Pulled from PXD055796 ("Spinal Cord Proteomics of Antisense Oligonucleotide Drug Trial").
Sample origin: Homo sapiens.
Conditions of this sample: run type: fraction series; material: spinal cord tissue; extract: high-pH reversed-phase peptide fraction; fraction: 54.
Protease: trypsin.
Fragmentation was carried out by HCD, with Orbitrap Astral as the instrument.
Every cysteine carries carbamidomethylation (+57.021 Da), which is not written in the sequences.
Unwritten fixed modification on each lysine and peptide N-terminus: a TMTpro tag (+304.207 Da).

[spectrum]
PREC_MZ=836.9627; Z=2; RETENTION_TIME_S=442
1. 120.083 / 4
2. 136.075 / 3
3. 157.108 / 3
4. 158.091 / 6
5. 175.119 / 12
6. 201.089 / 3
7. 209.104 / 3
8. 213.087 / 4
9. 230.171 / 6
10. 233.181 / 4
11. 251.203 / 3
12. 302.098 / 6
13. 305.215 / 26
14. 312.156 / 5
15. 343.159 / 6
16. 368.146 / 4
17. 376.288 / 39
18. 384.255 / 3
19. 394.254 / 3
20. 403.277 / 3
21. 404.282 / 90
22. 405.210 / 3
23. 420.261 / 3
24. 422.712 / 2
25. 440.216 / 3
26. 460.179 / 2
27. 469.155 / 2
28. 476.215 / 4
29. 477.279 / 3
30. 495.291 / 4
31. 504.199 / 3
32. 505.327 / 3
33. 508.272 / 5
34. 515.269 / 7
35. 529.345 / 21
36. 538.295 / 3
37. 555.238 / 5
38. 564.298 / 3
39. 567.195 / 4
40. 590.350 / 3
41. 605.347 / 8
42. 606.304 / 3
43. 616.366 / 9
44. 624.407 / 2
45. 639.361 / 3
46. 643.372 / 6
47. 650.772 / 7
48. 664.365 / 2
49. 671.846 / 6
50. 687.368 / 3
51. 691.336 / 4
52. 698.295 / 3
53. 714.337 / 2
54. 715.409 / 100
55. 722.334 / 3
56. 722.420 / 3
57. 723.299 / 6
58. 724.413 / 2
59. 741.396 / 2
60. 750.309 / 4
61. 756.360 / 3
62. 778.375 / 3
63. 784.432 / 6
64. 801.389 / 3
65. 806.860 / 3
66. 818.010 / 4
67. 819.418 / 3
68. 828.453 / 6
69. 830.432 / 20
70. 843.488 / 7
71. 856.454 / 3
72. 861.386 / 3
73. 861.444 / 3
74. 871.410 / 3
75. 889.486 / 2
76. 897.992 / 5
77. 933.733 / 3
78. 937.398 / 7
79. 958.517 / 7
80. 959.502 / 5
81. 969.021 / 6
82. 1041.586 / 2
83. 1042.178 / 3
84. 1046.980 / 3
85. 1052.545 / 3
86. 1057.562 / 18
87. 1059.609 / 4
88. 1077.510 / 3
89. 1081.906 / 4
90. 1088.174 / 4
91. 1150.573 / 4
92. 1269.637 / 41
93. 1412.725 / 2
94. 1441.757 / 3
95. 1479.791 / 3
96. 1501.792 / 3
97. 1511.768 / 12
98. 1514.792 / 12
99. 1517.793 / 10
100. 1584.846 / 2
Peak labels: {"715.409": "y6", "404.282": "b1", "1269.637": "y11", "376.288": "a1", "305.215": "cleaved tag", "529.345": "y4", "830.432": "y7", "1057.562": "y9", "175.119": "y1", "616.366": "b3", "958.517": "b6", "843.488": "b5", "158.091": "y1-NH3", "302.098": "DGE internal", "828.453": "precursor-NH3++", "343.159": "DVQ internal", "312.156": "PDV internal", "555.238": "PDVQD internal", "213.087": "PD internal", "157.108": "y1-H2O", "440.216": "PDVQ internal"}
Leading candidate: VPDVQDGELQLR (confidence 0.99)
Modified residues: only the fixed ones; Molecular formula: C66[13C]7H122N18[15N]2O24; Calculated monoisotopic mass: 1671.9116 Da; Error: -0.5 ppm; Explained intensity: 59%; Bond coverage: 6 of 11; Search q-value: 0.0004; Source protein: Isoform 3 of Plectin (PLEC, Q15149-3); Species: Homo sapiens; Observed mass: 1671.911 Da